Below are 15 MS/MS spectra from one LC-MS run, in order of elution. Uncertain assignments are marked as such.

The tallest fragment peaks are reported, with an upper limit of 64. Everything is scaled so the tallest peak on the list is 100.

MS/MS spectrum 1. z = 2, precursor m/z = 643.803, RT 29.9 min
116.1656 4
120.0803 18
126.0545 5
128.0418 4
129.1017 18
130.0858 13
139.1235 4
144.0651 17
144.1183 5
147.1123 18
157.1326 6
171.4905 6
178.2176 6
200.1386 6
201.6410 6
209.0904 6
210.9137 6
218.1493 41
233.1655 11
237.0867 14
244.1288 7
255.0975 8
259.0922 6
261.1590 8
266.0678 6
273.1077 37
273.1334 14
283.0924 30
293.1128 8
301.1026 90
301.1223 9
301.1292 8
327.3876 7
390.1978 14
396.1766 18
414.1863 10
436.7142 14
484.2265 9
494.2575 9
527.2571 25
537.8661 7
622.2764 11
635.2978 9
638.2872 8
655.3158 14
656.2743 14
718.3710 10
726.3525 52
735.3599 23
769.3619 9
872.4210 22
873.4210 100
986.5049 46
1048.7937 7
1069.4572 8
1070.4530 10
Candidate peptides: {"[Acetyl]-EEIFAQHGDAK": "more likely than not, 70%"}
Ion assignments:
116.1656 4 ?
120.0803 18 immonium F
126.0545 5 ?
128.0418 4 ?
129.1017 18 y1-H2O
130.0858 13 y1-NH3
139.1235 4 ?
144.0651 17 a1
144.1183 5 ?
147.1123 18 y1
157.1326 6 ?
171.4905 6 ?
178.2176 6 ?
200.1386 6 y2-H2O
201.6410 6 ?
209.0904 6 ?
210.9137 6 ?
218.1493 41 y2
233.1655 11 int IF-CO
237.0867 14 ?
244.1288 7 ?
255.0975 8 ?
259.0922 6 ?
261.1590 8 int IF
266.0678 6 ?
273.1077 37 a2
273.1334 14 ?
283.0924 30 b2-H2O
293.1128 8 ?
301.1026 90 b2
301.1223 9 ?
301.1292 8 ?
327.3876 7 ?
390.1978 14 y4
396.1766 18 b3-H2O
414.1863 10 b3
436.7142 14 ?
484.2265 9 int FAQH
494.2575 9 ?
527.2571 25 y5
537.8661 7 ?
622.2764 11 ?
635.2978 9 ?
638.2872 8 y6-NH3
655.3158 14 y6
656.2743 14 ?
718.3710 10 ?
726.3525 52 y7
735.3599 23 ?
769.3619 9 ?
872.4210 22 ?
873.4210 100 y8
986.5049 46 y9
1048.7937 7 ?
1069.4572 8 b9
1070.4530 10 b9 M+1

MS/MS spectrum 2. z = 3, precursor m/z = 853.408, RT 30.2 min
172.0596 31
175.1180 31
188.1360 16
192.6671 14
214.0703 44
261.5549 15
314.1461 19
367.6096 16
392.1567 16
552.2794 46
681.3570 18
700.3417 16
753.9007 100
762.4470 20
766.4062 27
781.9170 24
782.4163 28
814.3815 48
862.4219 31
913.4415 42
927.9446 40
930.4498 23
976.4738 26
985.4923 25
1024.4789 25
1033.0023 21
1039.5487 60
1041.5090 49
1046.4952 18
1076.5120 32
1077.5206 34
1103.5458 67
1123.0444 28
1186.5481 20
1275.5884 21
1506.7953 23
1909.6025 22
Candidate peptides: {"AGANYNINEKH[Carbamidomethyl]NVYVNAGFYSR": "less likely, 20%", "AGANYNINEK[Carbamidomethyl]HNVYVNAGFYSR": "less likely, 15%"}
Ion assignments for the first candidate:
172.0596 31 ?
175.1180 31 y1
188.1360 16 ?
192.6671 14 ?
214.0703 44 ?
261.5549 15 ?
314.1461 19 b4
367.6096 16 ?
392.1567 16 int NYN
552.2794 46 ?
681.3570 18 ?
700.3417 16 y6
753.9007 100 ?
762.4470 20 ?
766.4062 27 ?
781.9170 24 ?
782.4163 28 ?
814.3815 48 y7
862.4219 31 y14-NH3++
913.4415 42 y8
927.9446 40 y15++
930.4498 23 ?
976.4738 26 ?
985.4923 25 ?
1024.4789 25 ?
1033.0023 21 y17-NH3++
1039.5487 60 ?
1041.5090 49 y17++
1046.4952 18 ?
1076.5120 32 y9
1077.5206 34 y9 M+1
1103.5458 67 ?
1123.0444 28 y18++
1186.5481 20 ?
1275.5884 21 ?
1506.7953 23 ?
1909.6025 22 ?

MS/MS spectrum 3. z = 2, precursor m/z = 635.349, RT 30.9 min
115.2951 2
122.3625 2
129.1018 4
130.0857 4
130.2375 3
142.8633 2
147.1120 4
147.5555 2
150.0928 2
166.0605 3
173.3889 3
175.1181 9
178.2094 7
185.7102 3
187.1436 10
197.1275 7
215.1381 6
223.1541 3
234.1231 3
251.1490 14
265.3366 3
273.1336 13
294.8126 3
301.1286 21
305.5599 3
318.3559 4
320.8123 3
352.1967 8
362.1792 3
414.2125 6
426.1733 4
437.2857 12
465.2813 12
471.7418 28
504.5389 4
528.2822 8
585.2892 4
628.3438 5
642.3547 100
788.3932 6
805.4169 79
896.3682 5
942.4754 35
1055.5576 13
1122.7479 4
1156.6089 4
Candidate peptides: {"ITIHYPE[Methyl]QVR": "highly likely, 85%"}
Intensity explained: 83% | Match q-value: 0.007
Ion assignments:
115.2951 2 ?
122.3625 2 ?
129.1018 4 ?
130.0857 4 ?
130.2375 3 ?
142.8633 2 ?
147.1120 4 ?
147.5555 2 ?
150.0928 2 ?
166.0605 3 ?
173.3889 3 ?
175.1181 9 y1
178.2094 7 ?
185.7102 3 ?
187.1436 10 a2
197.1275 7 b2-H2O
215.1381 6 b2
223.1541 3 int IH-CO
234.1231 3 ?
251.1490 14 int IH
265.3366 3 ?
273.1336 13 int HY-CO
294.8126 3 ?
301.1286 21 int HY
305.5599 3 ?
318.3559 4 ?
320.8123 3 ?
352.1967 8 int TIH
362.1792 3 ?
414.2125 6 int IHY
426.1733 4 ?
437.2857 12 a4
465.2813 12 b4
471.7418 28 y7++
504.5389 4 ?
528.2822 8 y8++
585.2892 4 ?
628.3438 5 b5
642.3547 100 y5
788.3932 6 y6-NH3
805.4169 79 y6
896.3682 5 ?
942.4754 35 y7
1055.5576 13 y8
1122.7479 4 ?
1156.6089 4 y9

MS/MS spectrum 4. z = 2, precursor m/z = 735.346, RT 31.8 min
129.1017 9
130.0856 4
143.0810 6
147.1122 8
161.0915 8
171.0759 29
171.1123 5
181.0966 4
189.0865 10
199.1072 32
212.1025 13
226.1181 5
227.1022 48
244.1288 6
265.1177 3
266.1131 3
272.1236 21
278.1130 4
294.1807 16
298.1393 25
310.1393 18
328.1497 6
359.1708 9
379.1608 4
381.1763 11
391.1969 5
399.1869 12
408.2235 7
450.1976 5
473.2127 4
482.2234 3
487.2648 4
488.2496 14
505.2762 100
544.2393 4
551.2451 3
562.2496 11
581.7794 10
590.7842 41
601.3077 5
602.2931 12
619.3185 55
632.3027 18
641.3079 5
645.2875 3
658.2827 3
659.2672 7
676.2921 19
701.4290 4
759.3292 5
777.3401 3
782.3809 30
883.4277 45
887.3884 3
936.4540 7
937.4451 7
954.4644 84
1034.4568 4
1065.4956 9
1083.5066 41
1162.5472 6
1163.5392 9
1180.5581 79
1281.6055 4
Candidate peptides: unidentified

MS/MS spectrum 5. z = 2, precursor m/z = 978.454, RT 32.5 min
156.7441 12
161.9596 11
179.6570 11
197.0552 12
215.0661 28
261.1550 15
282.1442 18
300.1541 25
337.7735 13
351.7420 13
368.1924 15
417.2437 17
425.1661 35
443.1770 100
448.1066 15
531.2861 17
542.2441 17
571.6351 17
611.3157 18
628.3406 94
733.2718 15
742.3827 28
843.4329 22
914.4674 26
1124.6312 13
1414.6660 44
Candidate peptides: {"[Acetyl]-DGLDVNSNNAATNPNGVNK": "highly likely, 85%"}
Intensity explained: 79% | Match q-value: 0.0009
Ion assignments:
156.7441 12 ?
161.9596 11 ?
179.6570 11 ?
197.0552 12 b2-H2O
215.0661 28 b2
261.1550 15 y2
282.1442 18 ?
300.1541 25 a3
337.7735 13 ?
351.7420 13 ?
368.1924 15 int PNGV
417.2437 17 y4
425.1661 35 b4-H2O
443.1770 100 b4
448.1066 15 ?
531.2861 17 y5
542.2441 17 b5
571.6351 17 ?
611.3157 18 y6-NH3
628.3406 94 y6
733.2718 15 ?
742.3827 28 y7
843.4329 22 y8
914.4674 26 y9
1124.6312 13 ?
1414.6660 44 y14

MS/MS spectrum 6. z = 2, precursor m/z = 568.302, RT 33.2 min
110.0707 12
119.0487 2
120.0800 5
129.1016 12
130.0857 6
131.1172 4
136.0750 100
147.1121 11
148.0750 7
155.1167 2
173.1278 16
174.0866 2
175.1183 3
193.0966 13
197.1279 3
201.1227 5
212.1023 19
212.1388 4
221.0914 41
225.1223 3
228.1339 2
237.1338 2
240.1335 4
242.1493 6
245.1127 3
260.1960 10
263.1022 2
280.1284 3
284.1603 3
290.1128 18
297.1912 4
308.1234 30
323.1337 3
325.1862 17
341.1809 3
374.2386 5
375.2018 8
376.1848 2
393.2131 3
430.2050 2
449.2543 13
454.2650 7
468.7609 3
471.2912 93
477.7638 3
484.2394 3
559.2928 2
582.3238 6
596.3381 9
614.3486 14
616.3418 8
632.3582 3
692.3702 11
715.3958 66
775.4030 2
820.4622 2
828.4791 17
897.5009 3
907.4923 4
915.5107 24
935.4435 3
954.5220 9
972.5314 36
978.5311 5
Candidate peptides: {"YGSLTE[Methyl]PNIK": "highly likely, 90%"}
Intensity explained: 81% | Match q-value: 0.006
Ion assignments:
110.0707 12 ?
119.0487 2 ?
120.0800 5 ?
129.1016 12 y1-H2O
130.0857 6 y1-NH3
131.1172 4 ?
136.0750 100 immonium Y
147.1121 11 y1
148.0750 7 ?
155.1167 2 ?
173.1278 16 int SL-CO
174.0866 2 ?
175.1183 3 ?
193.0966 13 a2
197.1279 3 ?
201.1227 5 int SL
212.1023 19 int PN
212.1388 4 ?
221.0914 41 b2
225.1223 3 ?
228.1339 2 int NI
237.1338 2 ?
240.1335 4 ?
242.1493 6 ?
245.1127 3 int TE[Methyl]
260.1960 10 y2
263.1022 2 ?
280.1284 3 a3
284.1603 3 ?
290.1128 18 b3-H2O
297.1912 4 ?
308.1234 30 b3
323.1337 3 ?
325.1862 17 int PNI
341.1809 3 ?
374.2386 5 y3
375.2018 8 ?
376.1848 2 ?
393.2131 3 ?
430.2050 2 ?
449.2543 13 y8-H2O++
454.2650 7 y4-NH3
468.7609 3 ?
471.2912 93 y4
477.7638 3 y9-H2O++
484.2394 3 ?
559.2928 2 precursor-H2O++
582.3238 6 ?
596.3381 9 y5-H2O
614.3486 14 y5
616.3418 8 ?
632.3582 3 ?
692.3702 11 ?
715.3958 66 y6
775.4030 2 ?
820.4622 2 ?
828.4791 17 y7
897.5009 3 y8-H2O
907.4923 4 ?
915.5107 24 y8
935.4435 3 ?
954.5220 9 y9-H2O
972.5314 36 y9
978.5311 5 ?

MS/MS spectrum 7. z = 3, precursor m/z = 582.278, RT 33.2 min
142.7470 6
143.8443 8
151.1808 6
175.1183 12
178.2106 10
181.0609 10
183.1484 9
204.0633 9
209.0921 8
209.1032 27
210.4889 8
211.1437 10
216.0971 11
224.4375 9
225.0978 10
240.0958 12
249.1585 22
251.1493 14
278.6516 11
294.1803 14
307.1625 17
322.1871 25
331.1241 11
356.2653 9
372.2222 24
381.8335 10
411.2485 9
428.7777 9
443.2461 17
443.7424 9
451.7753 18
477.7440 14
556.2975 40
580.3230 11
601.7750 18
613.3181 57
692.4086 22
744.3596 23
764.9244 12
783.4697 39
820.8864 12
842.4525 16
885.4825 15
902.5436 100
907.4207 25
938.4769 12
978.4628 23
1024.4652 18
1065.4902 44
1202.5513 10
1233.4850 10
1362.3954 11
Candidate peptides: {"SQDVLHSAYMPH[Carbamidomethyl]FR": "more likely than not, 70%"}
Ion assignments:
142.7470 6 ?
143.8443 8 ?
151.1808 6 ?
175.1183 12 y1
178.2106 10 ?
181.0609 10 ?
183.1484 9 ?
204.0633 9 ?
209.0921 8 ?
209.1032 27 ?
210.4889 8 ?
211.1437 10 ?
216.0971 11 b2
224.4375 9 ?
225.0978 10 ?
240.0958 12 ?
249.1585 22 ?
251.1493 14 ?
278.6516 11 ?
294.1803 14 ?
307.1625 17 y4++
322.1871 25 y2
331.1241 11 b3
356.2653 9 ?
372.2222 24 ?
381.8335 10 ?
411.2485 9 ?
428.7777 9 ?
443.2461 17 ?
443.7424 9 ?
451.7753 18 ?
477.7440 14 ?
556.2975 40 ?
580.3230 11 ?
601.7750 18 y9++
613.3181 57 y4
692.4086 22 ?
744.3596 23 y5
764.9244 12 ?
783.4697 39 ?
820.8864 12 y13-NH3++
842.4525 16 ?
885.4825 15 ?
902.5436 100 ?
907.4207 25 y6
938.4769 12 ?
978.4628 23 y7
1024.4652 18 ?
1065.4902 44 y8
1202.5513 10 y9
1233.4850 10 ?
1362.3954 11 ?

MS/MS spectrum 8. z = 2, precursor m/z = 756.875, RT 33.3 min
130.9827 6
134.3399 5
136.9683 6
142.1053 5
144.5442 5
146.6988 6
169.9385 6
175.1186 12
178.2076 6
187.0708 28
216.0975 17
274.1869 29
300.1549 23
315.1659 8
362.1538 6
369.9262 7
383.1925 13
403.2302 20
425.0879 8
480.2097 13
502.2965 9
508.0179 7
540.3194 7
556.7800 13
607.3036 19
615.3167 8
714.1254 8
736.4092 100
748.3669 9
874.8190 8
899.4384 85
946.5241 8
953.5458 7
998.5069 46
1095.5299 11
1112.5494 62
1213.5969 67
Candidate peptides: {"DALTNVM[Dioxidation]PHVEVR": "highly likely, 90%"}
Intensity explained: 81% | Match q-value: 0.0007
Ion assignments:
130.9827 6 ?
134.3399 5 ?
136.9683 6 ?
142.1053 5 ?
144.5442 5 ?
146.6988 6 ?
169.9385 6 ?
175.1186 12 y1
178.2076 6 ?
187.0708 28 b2
216.0975 17 int TN
274.1869 29 y2
300.1549 23 b3
315.1659 8 int TNV
362.1538 6 ?
369.9262 7 ?
383.1925 13 b4-H2O
403.2302 20 y3
425.0879 8 ?
480.2097 13 ?
502.2965 9 y4
508.0179 7 ?
540.3194 7 ?
556.7800 13 y9++
607.3036 19 y10++
615.3167 8 ?
714.1254 8 ?
736.4092 100 y6
748.3669 9 precursor-NH3++
874.8190 8 ?
899.4384 85 y7
946.5241 8 ?
953.5458 7 ?
998.5069 46 y8
1095.5299 11 y9-NH3
1112.5494 62 y9
1213.5969 67 y10

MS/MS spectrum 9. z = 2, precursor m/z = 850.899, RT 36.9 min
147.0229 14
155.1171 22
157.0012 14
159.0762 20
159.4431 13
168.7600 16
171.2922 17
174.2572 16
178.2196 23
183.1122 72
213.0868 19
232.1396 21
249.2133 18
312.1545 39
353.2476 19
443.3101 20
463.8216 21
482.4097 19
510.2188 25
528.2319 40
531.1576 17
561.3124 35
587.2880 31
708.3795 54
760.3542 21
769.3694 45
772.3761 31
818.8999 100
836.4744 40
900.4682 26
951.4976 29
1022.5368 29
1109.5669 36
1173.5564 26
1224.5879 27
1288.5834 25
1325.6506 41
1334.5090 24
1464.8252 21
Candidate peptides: {"[Delta:H(2)C(2)]-VGETDSADKFM[Oxidation]VFGR": "highly likely, 90%"}
Intensity explained: 64% | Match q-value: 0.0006
Ion assignments:
147.0229 14 ?
155.1171 22 a2
157.0012 14 ?
159.0762 20 ?
159.4431 13 ?
168.7600 16 ?
171.2922 17 ?
174.2572 16 ?
178.2196 23 ?
183.1122 72 b2
213.0868 19 ?
232.1396 21 y2
249.2133 18 ?
312.1545 39 b3
353.2476 19 ?
443.3101 20 ?
463.8216 21 ?
482.4097 19 ?
510.2188 25 b5-H2O
528.2319 40 b5
531.1576 17 ?
561.3124 35 y5-CH4SO
587.2880 31 y10++
708.3795 54 y6-CH4SO
760.3542 21 ?
769.3694 45 ?
772.3761 31 y6
818.8999 100 precursor-CH4SO++
836.4744 40 y7-CH4SO
900.4682 26 y7
951.4976 29 y8-CH4SO
1022.5368 29 y9-CH4SO
1109.5669 36 y10-CH4SO
1173.5564 26 y10
1224.5879 27 ?
1288.5834 25 y11
1325.6506 41 y12-CH4SO
1334.5090 24 ?
1464.8252 21 ?

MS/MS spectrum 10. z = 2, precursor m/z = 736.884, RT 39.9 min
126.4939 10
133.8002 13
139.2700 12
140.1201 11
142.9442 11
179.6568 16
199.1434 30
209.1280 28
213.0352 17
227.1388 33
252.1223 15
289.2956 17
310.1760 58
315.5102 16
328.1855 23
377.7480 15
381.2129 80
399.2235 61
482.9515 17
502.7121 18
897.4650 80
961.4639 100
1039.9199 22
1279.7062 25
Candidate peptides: {"[Delta:H(2)C(2)]-VTTAIPM[Oxidation]DAALEAK": "less likely, 35%"}
Ion assignments:
126.4939 10 ?
133.8002 13 ?
139.2700 12 ?
140.1201 11 ?
142.9442 11 ?
179.6568 16 ?
199.1434 30 a2
209.1280 28 b2-H2O
213.0352 17 ?
227.1388 33 b2
252.1223 15 ?
289.2956 17 ?
310.1760 58 b3-H2O
315.5102 16 ?
328.1855 23 b3
377.7480 15 ?
381.2129 80 b4-H2O
399.2235 61 b4
482.9515 17 ?
502.7121 18 ?
897.4650 80 y9-CH4SO
961.4639 100 y9
1039.9199 22 ?
1279.7062 25 ?

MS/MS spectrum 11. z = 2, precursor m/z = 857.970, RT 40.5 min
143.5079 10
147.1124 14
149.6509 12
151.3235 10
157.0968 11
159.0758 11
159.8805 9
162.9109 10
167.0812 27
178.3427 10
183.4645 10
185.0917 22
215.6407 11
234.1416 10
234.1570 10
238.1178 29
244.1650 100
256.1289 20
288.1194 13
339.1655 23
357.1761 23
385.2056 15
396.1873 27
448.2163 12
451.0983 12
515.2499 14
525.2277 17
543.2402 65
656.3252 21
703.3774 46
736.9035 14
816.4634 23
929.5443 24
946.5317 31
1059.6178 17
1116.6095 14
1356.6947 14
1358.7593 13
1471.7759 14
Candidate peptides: {"[Delta:H(2)C(2)]-ASATGELIFDNVKVPK": "highly likely, 90%"}
Intensity explained: 63% | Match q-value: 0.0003
Ion assignments:
143.5079 10 ?
147.1124 14 y1
149.6509 12 ?
151.3235 10 ?
157.0968 11 a2
159.0758 11 int SA
159.8805 9 ?
162.9109 10 ?
167.0812 27 b2-H2O
178.3427 10 ?
183.4645 10 ?
185.0917 22 b2
215.6407 11 ?
234.1416 10 ?
234.1570 10 ?
238.1178 29 b3-H2O
244.1650 100 y2
256.1289 20 b3
288.1194 13 int TGE
339.1655 23 b4-H2O
357.1761 23 b4
385.2056 15 ?
396.1873 27 b5-H2O
448.2163 12 ?
451.0983 12 ?
515.2499 14 ?
525.2277 17 b6-H2O
543.2402 65 b6
656.3252 21 b7
703.3774 46 ?
736.9035 14 ?
816.4634 23 ?
929.5443 24 ?
946.5317 31 y8
1059.6178 17 y9
1116.6095 14 ?
1356.6947 14 ?
1358.7593 13 y12
1471.7759 14 b14

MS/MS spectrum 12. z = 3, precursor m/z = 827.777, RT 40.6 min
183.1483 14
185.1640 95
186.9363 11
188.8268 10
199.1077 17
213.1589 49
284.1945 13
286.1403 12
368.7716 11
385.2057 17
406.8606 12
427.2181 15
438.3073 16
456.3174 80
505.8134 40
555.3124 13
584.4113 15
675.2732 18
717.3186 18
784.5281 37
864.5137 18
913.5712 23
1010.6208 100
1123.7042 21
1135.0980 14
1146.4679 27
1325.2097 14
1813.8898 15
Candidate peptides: {"VIADDGIAKN[Deamidated]MNDLPESIKPIVK": "about even, 55%", "VIADDGIAKNMN[Deamidated]DLPESIKPIVK": "less likely, 35%"}
Ion assignments for the first candidate:
183.1483 14 ?
185.1640 95 a2
186.9363 11 ?
188.8268 10 ?
199.1077 17 ?
213.1589 49 b2
284.1945 13 b3
286.1403 12 int DGI
368.7716 11 ?
385.2057 17 ?
406.8606 12 ?
427.2181 15 int LPES
438.3073 16 y4-H2O
456.3174 80 y4
505.8134 40 y9++
555.3124 13 int PESIK
584.4113 15 y5
675.2732 18 ?
717.3186 18 ?
784.5281 37 y7
864.5137 18 ?
913.5712 23 y8
1010.6208 100 y9
1123.7042 21 y10
1135.0980 14 y21++
1146.4679 27 ?
1325.2097 14 ?
1813.8898 15 ?

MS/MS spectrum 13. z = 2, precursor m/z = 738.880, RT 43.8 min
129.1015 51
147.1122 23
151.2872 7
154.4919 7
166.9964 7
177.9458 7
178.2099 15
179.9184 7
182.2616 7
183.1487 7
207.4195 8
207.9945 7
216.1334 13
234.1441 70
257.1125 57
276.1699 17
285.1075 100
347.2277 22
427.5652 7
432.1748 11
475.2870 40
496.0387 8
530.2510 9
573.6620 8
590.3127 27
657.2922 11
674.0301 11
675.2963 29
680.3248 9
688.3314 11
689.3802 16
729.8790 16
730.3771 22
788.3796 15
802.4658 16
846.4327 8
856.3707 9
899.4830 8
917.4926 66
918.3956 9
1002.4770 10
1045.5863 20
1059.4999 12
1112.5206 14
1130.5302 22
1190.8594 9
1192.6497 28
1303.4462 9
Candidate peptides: {"[Delta:H(2)C(2)]-EEFKDIVDGALSK": "highly likely, 90%"}
Intensity explained: 81% | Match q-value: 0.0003
Ion assignments:
129.1015 51 y1-H2O
147.1122 23 y1
151.2872 7 ?
154.4919 7 ?
166.9964 7 ?
177.9458 7 ?
178.2099 15 ?
179.9184 7 ?
182.2616 7 ?
183.1487 7 ?
207.4195 8 ?
207.9945 7 ?
216.1334 13 y2-H2O
234.1441 70 y2
257.1125 57 a2
276.1699 17 int FK
285.1075 100 b2
347.2277 22 y3
427.5652 7 ?
432.1748 11 b3
475.2870 40 y5
496.0387 8 ?
530.2510 9 b9++
573.6620 8 ?
590.3127 27 y6
657.2922 11 b5-H2O
674.0301 11 ?
675.2963 29 b5
680.3248 9 ?
688.3314 11 ?
689.3802 16 y7
729.8790 16 precursor-H2O++
730.3771 22 precursor-H2O++ M+1
788.3796 15 b6
802.4658 16 y8
846.4327 8 ?
856.3707 9 ?
899.4830 8 y9-H2O
917.4926 66 y9
918.3956 9 ?
1002.4770 10 b8
1045.5863 20 y10
1059.4999 12 b9
1112.5206 14 b10-H2O
1130.5302 22 b10
1190.8594 9 ?
1192.6497 28 y11
1303.4462 9 ?

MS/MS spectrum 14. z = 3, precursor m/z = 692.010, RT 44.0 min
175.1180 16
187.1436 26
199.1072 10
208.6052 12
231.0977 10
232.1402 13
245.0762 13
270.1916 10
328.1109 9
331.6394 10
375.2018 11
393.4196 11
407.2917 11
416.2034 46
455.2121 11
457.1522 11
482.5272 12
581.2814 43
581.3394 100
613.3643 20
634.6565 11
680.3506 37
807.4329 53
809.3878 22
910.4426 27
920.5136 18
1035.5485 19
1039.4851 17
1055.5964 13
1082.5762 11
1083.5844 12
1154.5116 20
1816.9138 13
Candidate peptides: {"RLPVDPEIDETEVFW[Oxidation]GR": "more likely than not, 75%"}
Ion assignments:
175.1180 16 y1
187.1436 26 ?
199.1072 10 ?
208.6052 12 ?
231.0977 10 int ET
232.1402 13 y2
245.0762 13 int DE
270.1916 10 b2
328.1109 9 ?
331.6394 10 ?
375.2018 11 ?
393.4196 11 ?
407.2917 11 ?
416.2034 46 y3-H2O
455.2121 11 int DPEI
457.1522 11 ?
482.5272 12 ?
581.2814 43 y4
581.3394 100 b5
613.3643 20 ?
634.6565 11 ?
680.3506 37 y5
807.4329 53 b7
809.3878 22 y6
910.4426 27 y7
920.5136 18 b8
1035.5485 19 b9
1039.4851 17 y8
1055.5964 13 ?
1082.5762 11 ?
1083.5844 12 ?
1154.5116 20 y9
1816.9138 13 ?

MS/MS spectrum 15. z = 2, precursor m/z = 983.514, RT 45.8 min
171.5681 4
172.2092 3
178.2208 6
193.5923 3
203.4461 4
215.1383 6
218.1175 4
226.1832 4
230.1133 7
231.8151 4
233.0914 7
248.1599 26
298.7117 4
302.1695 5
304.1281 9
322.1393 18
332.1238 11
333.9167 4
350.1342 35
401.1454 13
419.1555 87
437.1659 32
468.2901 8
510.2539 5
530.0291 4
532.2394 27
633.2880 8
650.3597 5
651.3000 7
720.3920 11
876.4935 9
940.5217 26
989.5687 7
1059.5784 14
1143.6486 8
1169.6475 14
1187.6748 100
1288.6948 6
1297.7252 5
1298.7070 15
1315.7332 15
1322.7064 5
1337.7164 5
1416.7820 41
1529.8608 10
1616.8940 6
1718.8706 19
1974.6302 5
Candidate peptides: {"[Formyl]-GTYSLTQPTIRPIFDTK": "highly likely, 90%"}
Intensity explained: 76% | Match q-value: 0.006
Ion assignments:
171.5681 4 ?
172.2092 3 ?
178.2208 6 ?
193.5923 3 ?
203.4461 4 ?
215.1383 6 int LT
218.1175 4 ?
226.1832 4 ?
230.1133 7 int TQ
231.8151 4 ?
233.0914 7 ?
248.1599 26 y2
298.7117 4 ?
302.1695 5 int SLT
304.1281 9 ?
322.1393 18 a3
332.1238 11 b3-H2O
333.9167 4 ?
350.1342 35 b3
401.1454 13 ?
419.1555 87 b4-H2O
437.1659 32 b4
468.2901 8 int PTIR
510.2539 5 y4
530.0291 4 ?
532.2394 27 b5-H2O
633.2880 8 b6-H2O
650.3597 5 ?
651.3000 7 b6
720.3920 11 y6
876.4935 9 y7
940.5217 26 ?
989.5687 7 y8
1059.5784 14 ?
1143.6486 8 ?
1169.6475 14 ?
1187.6748 100 y10
1288.6948 6 ?
1297.7252 5 y11-H2O
1298.7070 15 y11-NH3
1315.7332 15 y11
1322.7064 5 ?
1337.7164 5 ?
1416.7820 41 y12
1529.8608 10 y13
1616.8940 6 y14
1718.8706 19 b15
1974.6302 5 ?

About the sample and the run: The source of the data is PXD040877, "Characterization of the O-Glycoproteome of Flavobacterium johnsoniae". This sample is of Flavobacterium johnsoniae UW101 origin. Recorded for this sample: strain: UW101; extract: SDS-PAGE gel bands, trypsin digest. Cleaved with trypsin. Which instrument? Orbitrap Fusion Lumos.